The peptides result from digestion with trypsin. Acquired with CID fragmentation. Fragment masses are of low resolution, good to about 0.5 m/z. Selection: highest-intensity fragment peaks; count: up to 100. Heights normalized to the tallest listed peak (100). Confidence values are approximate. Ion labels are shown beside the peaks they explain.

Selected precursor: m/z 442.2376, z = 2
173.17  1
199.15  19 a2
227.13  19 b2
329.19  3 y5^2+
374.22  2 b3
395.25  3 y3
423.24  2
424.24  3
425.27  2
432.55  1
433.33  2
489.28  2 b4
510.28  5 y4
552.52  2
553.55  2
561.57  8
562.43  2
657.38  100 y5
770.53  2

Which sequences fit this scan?
LIFDYGR (confidence 0.99)